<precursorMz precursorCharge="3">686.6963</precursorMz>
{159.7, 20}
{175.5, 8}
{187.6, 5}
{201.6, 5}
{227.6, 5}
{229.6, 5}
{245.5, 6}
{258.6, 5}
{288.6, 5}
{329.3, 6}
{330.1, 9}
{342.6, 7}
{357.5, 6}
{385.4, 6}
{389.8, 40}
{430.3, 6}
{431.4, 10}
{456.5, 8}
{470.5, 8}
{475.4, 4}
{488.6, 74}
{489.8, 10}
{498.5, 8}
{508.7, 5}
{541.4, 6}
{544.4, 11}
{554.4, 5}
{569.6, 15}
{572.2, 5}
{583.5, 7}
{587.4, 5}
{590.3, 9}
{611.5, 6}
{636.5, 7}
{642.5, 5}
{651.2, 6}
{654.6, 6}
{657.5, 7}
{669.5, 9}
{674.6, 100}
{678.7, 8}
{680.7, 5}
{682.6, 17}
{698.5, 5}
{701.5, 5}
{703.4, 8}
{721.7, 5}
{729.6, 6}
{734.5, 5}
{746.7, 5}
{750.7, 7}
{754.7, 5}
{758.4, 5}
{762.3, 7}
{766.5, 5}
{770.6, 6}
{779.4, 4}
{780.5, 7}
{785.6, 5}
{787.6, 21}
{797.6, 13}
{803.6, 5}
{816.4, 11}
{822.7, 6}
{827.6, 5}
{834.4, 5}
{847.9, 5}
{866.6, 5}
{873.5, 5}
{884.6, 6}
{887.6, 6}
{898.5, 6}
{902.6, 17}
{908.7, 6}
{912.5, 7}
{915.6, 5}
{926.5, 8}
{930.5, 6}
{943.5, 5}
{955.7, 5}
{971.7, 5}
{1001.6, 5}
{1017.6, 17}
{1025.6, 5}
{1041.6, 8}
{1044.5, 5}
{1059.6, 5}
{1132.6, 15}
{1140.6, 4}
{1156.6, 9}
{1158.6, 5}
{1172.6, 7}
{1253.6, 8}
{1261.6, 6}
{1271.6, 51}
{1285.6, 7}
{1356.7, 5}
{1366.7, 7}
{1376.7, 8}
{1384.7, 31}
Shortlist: {"VKEVLLDEDDDLWVTLR": 0.99}
Modified residues: none | Elemental formula: C92H148N22O31 | Monoisotopic mass: 2057.0681 Da | Intensity explained: 49% | Backbone bonds with an ion: 10 of 16 | Protein's organism: Pogona vitticeps | Order not shown by the fragments: V1-V4, V14-R17
Ions assigned:
674.6	y5
488.6	y4
1271.6	b11
1384.7	b12
787.6	y6
902.6	y7
682.6	b6
1017.6	y8
1132.6	y9
569.6	b5
797.6	b7
489.8	y4 isotope
1156.6	b10
1376.7	y11
1253.6	b11-H2O
1041.6	b9
456.5	b4
926.5	b8
780.5	b7-NH3
636.5	b11^2+
657.5	y5-NH3
1366.7	b12-H2O
329.3	a3
1261.6	y10
884.6	y7-H2O

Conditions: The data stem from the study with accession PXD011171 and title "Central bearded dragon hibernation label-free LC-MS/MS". The origin of the sample is Pogona vitticeps. The study profiles transcriptome and proteome changes across the hibernation season in a reptile, the central bearded dragon. Brain, heart and skeletal muscle were taken from three male animals per time point; proteomics compared late hibernation with 2 months post-arousal using label-free quantification. Protease: trypsin. The instrument used was Orbitrap Fusion Lumos. Fragments were measured at unit resolution, so match them within 0.5 m/z.